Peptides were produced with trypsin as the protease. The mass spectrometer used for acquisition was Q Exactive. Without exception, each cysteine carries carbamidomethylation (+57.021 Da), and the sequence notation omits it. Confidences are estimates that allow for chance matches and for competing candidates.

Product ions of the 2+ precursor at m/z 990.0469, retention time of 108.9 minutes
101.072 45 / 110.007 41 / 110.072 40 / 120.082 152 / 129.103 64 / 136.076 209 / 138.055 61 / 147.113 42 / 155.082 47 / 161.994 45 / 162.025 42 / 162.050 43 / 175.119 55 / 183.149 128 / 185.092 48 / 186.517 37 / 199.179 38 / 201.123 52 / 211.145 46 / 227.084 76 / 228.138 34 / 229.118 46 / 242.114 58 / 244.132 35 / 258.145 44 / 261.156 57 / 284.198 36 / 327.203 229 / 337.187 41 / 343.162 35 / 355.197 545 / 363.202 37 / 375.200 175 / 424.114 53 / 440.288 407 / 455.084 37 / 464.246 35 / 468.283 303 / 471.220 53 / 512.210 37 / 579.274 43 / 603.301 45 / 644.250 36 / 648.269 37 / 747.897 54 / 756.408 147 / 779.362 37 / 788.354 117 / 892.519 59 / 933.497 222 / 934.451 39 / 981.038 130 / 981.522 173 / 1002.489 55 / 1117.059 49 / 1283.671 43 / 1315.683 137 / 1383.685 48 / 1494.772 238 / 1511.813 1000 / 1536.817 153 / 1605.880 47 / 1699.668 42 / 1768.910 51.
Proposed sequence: LPSGLPVSLLTLYLDNNK and a sodium ion in place of a proton (+21.982 Da), position not fixed by the fragments (90%)
Neutral mass: 1978.079 Da
Labelled peaks:
m/z 147.113: y1+
m/z 261.156: y2+
m/z 375.200: y3+
m/z 512.210: y4+
m/z 788.354: y6+
m/z 1002.489: y8+
m/z 1315.683: y11+
m/z 1511.813: y13+
m/z 756.408: y13++
m/z 933.497: y17++
m/z 211.145: b2+
m/z 355.197: b4+
m/z 468.283: b5+
m/z 129.103: y1-H2O+
m/z 244.132: y2-NH3+
m/z 1494.772: y13-NH3+
m/z 747.897: y13-NH3++
m/z 337.187: b4-H2O+
m/z 183.149: a2+
m/z 327.203: a4+
m/z 440.288: a5+
m/z 981.038: p-H2O++
m/z 981.522: p-NH3++
m/z 185.092: int(PS)
m/z 201.123: int(SL)
m/z 242.114: int(PSG)
m/z 258.145: int(SGL)
m/z 136.076: imm. Y